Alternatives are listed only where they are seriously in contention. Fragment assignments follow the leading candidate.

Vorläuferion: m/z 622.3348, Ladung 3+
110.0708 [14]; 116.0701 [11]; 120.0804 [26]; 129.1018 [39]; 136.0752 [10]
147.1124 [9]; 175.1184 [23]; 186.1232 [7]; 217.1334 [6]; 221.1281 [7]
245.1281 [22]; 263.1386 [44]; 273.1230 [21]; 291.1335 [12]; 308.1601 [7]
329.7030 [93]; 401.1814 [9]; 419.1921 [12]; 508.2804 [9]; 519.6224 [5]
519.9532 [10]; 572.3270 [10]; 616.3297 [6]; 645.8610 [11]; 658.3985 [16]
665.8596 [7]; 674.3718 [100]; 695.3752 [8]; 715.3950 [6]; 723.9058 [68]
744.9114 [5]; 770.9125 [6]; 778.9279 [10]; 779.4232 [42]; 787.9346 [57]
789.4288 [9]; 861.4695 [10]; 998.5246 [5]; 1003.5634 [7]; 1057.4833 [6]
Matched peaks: 674.37: y11++; 329.70: y5++; 723.91: y12++; 787.93: y13++; 263.14: a2; 779.42: y13-NH3++; 120.08: immonium F; 175.12: y1; 273.12: b2-H2O; 658.40: y5; 419.19: b3; 291.13: b2; 645.86: y10++; 116.07: a1; 778.93: y13-H2O++; 861.47: y14++; 572.33: y9++; 508.28: y8++; 401.18: b3-H2O; 665.86: y11-NH3++; 715.40: y12-NH3++; 616.33: p-H2O+++; 998.52: y8-NH3
Match: (+42.01)-TFQVGFKLEDVRVER
Certainty: fairly high
Modifications: acetylation on the N-terminus
Calculated monoisotopic mass: 1863.9843 Da
Precursor error: -0.9 ppm
Bonds covered: 9 of 14
Neutral mass: 1863.983 Da
Order not shown by the fragments: L8-D10, V11-E14

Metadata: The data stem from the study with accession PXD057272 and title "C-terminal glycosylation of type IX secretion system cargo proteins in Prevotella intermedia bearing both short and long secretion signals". The sample was taken from Prevotella intermedia ATCC 25611 = DSM 20706. Experimental condition: strain: ATCC 25611; medium: brain-heart infusion and tryptic soy broth with hemin, vitamin K and cysteine; time: 24 h growth. Digestion of the proteins employed trypsin. Note that the instrument was Orbitrap Fusion Lumos.